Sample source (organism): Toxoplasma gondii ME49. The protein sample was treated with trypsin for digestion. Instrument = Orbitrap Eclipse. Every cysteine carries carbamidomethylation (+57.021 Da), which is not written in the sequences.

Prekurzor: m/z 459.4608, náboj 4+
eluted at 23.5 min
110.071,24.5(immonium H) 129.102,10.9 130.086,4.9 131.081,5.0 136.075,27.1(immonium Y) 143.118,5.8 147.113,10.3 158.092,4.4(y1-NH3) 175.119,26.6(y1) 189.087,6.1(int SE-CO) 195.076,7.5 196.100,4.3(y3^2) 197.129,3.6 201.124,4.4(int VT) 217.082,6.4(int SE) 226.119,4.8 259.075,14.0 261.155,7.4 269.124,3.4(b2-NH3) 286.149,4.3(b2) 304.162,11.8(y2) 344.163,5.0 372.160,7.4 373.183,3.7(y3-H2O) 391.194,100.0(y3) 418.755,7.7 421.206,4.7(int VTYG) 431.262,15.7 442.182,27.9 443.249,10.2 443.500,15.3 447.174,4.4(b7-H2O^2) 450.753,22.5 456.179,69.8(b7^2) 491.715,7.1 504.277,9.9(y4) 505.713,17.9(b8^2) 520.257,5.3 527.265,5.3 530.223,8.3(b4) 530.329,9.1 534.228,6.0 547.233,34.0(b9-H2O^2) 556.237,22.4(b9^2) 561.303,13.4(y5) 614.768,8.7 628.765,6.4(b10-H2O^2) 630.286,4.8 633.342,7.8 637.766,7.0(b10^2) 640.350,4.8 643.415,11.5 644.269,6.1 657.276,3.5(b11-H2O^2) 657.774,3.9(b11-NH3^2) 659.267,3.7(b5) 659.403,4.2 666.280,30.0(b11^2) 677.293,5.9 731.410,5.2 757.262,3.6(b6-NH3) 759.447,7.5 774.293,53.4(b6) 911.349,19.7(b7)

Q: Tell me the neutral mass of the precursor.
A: 1833.814 Da, from (m/z − 1.00728) × 4.

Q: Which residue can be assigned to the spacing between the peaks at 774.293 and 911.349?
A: They sit 137.056 apart, and that matches histidine (H) (residue mass 137.059).

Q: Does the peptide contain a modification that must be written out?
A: Nope.

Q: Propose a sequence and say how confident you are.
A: REEDEDHVTYGISER, almost certain

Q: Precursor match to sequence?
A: +0.6 ppm, based on a calculated m/z of 459.4605.

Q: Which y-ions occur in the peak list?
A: y1, y2, y3, y4 and y5.

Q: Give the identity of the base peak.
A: At m/z 391.194: y3, corresponding to the last 3 residues (SER), charge 1+.